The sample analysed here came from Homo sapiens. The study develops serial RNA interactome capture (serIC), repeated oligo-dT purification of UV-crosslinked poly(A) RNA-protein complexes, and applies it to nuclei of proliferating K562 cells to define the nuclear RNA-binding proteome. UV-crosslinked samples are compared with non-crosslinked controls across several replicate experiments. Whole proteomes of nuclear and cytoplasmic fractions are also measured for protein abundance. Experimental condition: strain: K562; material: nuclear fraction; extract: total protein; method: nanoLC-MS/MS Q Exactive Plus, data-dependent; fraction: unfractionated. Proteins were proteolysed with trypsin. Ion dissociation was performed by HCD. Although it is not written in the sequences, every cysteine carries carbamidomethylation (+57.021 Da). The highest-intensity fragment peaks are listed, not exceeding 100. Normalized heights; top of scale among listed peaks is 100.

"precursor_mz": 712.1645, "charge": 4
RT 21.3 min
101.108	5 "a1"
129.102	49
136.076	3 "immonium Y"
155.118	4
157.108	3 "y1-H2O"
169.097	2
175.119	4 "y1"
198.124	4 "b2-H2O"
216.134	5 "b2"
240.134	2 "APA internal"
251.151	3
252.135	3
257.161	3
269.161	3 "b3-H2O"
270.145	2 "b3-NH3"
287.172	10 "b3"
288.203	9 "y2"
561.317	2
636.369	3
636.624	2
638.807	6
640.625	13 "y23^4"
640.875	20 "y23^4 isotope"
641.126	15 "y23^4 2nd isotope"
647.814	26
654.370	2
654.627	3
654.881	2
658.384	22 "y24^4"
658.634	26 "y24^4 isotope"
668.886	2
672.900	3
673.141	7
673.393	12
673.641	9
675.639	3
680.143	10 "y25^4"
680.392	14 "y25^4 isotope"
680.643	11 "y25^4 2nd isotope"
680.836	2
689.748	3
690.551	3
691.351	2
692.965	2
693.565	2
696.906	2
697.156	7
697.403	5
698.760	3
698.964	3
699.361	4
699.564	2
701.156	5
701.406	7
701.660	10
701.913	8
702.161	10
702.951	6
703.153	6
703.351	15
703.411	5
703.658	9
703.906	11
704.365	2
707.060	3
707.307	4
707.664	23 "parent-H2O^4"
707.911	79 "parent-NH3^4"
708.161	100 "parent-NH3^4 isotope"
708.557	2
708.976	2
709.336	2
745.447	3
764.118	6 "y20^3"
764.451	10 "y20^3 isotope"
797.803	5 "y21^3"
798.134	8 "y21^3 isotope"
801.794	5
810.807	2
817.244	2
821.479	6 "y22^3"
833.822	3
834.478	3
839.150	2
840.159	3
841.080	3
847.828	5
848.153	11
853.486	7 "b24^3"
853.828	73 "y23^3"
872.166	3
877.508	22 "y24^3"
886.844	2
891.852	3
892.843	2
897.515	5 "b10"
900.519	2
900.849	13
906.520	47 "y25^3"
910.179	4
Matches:
#1 KSAPATGGVKKPHRYRPGTVALREIR - 90%
Chemical formula: C125H213N43O33; Theoretical neutral mass: 2844.6311 Da; Precursor error: -0.8 ppm; Share of listed intensity explained: 61%; Bonds covered: 9 of 25; Residues the ladder does not order: G7-K10, K11-E24